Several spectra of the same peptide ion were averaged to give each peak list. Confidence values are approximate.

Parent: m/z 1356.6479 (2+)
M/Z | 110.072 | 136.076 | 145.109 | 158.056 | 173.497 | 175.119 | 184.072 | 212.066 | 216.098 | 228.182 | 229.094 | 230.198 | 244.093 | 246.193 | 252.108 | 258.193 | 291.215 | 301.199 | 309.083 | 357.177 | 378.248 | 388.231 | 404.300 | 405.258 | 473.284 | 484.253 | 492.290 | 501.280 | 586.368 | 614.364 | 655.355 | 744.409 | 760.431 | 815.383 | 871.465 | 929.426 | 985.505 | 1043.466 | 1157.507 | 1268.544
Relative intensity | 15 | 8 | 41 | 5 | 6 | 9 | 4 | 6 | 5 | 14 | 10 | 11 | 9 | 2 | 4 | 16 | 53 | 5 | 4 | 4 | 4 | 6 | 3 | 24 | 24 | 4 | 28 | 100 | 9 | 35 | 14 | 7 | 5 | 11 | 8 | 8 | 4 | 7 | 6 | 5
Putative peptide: (+144.10)-INEIEQNNLNTQNNNC(+57.02)YSNK(+144.10) - firm
Modified residues: an iTRAQ 4-plex tag on the N-terminus, carbamidomethylation on C16 and an iTRAQ 4-plex tag on K20
Elemental formula: C105[13C]6H178N34[15N]2O41S
Calculated mass: 2711.2813 Da
Matched intensity: 83%
Organism: Plasmodium falciparum
Residues the ladder does not order: N2-E3, E5-Q6, N8-Q12
Peak labels:
  291.215 y1
  405.258 y2
  492.290 y3
  655.355 y4
  815.383 y5
  929.426 y6
  1043.466 y7
  1157.507 y8
  258.193 b1
  501.280 b3
  614.364 b4
  871.465 b6
  985.505 b7
  388.231 y2-NH3
  1268.544 y9-NH3
  484.253 b3-NH3
  230.198 a1
  473.284 a3
  586.368 a4
  216.098 internal NT
  229.094 internal NN
  244.093 internal NE
  357.177 internal NEI
  136.076 Imm-Y
  145.109 tag ion

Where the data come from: The specimen is from Plasmodium falciparum. Precursors were fragmented using HCD.